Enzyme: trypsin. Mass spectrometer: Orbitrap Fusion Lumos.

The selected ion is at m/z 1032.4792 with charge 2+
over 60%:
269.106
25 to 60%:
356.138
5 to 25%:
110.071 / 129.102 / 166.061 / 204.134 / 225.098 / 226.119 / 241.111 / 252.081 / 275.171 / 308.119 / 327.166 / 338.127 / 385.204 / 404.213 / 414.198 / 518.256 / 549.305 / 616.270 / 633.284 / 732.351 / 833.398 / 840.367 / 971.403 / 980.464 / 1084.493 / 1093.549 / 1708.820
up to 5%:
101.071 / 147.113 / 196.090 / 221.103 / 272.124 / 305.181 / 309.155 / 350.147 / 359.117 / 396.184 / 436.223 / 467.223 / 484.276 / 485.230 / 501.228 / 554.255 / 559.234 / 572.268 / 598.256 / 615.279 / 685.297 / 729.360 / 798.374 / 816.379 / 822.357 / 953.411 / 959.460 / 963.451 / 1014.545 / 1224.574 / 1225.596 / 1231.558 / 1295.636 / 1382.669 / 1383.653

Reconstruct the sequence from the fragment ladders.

With m/z 1032.4792 and charge 2+, the precursor has a neutral mass of 2062.944 Da.

We read the y series from the C-terminus, starting from water plus a proton (19.018):
y1 147.113: +128.095 = K
y2 204.134: +57.021 = G
y3 275.171: +71.037 = A
y4 404.213: +129.042 = E
y5 518.256: +114.043 = N
y6 633.284: +115.028 = D
y7 732.351: +99.067 = V
y8 833.398: +101.047 = T
y9 980.464: +147.066 = F
y10 1093.549: +113.085 = L/I
y12 1295.636: +202.087 = maybe A + M, or T + T; order not shown
y13 1382.669: +87.033 = S
y? 1708.820: +326.151 = a stretch of undetermined residues
From the final y ion to the full peptide (MH+): 355.13 = a stretch of undetermined residues

b-ion series, N-terminus onward, starting at 1.007 (a proton):
b2 269.106: +268.099 = maybe H + M; order not shown
b3 356.138: +87.032 = S
b? 840.367: +484.229 = a stretch of undetermined residues
b? 971.403: +131.036 = M
b? 1084.493: +113.090 = L/I
b? 1231.558: +147.065 = F

Between the cleavages of b 840.367 and y 1295.636, by the precursor mass: 71.04 = A

These singly charged ions give only part of the sequence: [268.099]S[326.151]SAMLFTVDNEAGK. Leu and Ile weigh the same, so both are written L.

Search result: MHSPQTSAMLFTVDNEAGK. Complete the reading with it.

MH accounts for the 268.099 gap (calc. 268.099).
PQT accounts for the 326.151 gap (calc. 326.159).
Its calculated mass is 2062.945 Da, and the precursor gives 2062.944.

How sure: 99%
Annotated peaks: immonium Q at 101.071, immonium H at 110.071, y1-H2O at 129.102, y1 at 147.113, y2 at 204.134, internal HS at 225.098, internal PQ at 226.119, a2 at 241.111, b2 at 269.106, y3 at 275.171, internal PQT-H2O at 309.155, internal PQT at 327.166, b3-H2O at 338.127, b3 at 356.138, internal DNE at 359.117, y4 at 404.213, internal SPQT at 414.198, y5-NH3 at 501.228, y5 at 518.256, internal PQTSAM at 616.270, y6 at 633.284, y7 at 732.351, y8-NH3 at 816.379, b8-H2O at 822.357, y8 at 833.398, b8 at 840.367, b9 at 971.403, y9 at 980.464, b10 at 1084.493, y10 at 1093.549, b11 at 1231.558, y12 at 1295.636, y13 at 1382.669, y16 at 1708.820